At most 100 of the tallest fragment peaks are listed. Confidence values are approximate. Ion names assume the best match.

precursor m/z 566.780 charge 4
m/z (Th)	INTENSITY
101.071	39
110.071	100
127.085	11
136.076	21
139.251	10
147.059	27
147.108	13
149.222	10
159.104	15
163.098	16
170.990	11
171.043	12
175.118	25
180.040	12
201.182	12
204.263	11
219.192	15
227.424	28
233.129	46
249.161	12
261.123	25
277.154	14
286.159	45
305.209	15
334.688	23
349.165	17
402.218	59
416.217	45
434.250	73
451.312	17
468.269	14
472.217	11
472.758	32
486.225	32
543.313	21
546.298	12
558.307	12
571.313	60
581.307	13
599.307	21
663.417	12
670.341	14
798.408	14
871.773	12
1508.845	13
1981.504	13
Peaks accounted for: 175.118 -> y1+ +R | 349.165 -> y2+ +C(+71.04) | 486.225 -> y3+ +H | 599.307 -> y4+ +I | 670.341 -> y5+ +A | 798.408 -> y6+ +Q | 434.250 -> b1+ +(+304.21)-E | 571.313 -> b2+ +H | 286.159 -> b2++ | 334.688 -> b3++ +P | 416.217 -> b4++ +Y | 472.758 -> b5++ +L | 546.298 -> b6++ +F | 277.154 -> b2-H2O++ | 543.313 -> a2+ | 233.129 -> int(PY-CO) | 261.123 -> int(PY) | 101.071 -> immonium Q | 110.071 -> immonium H | 136.076 -> immonium Y | 305.209 -> whole tag
Top candidate: (+304.21)-EHPYLFSQC(+57.02)QAIHC(+71.04)R
Probability correct: 90%
Modified residues: an iTRAQ 8-plex tag on the N-terminus, carbamidomethylation on C9 and propionamide on C14 | Chemical formula: C92[13C]7H150N29[15N]O27S2 | Monoisotopic mass: 2263.0933 Da | Order not fixed by the main ion series: S7-C9

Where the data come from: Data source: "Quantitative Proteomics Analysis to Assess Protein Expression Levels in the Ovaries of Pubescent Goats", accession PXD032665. Derived from Capra hircus. Sample conditions: strain: Anhui white goat; material: ovary; itraq mix: prepubertal and pubertal ovaries. The proteins were cleaved with trypsin. Acquisition instrument: Q Exactive HF.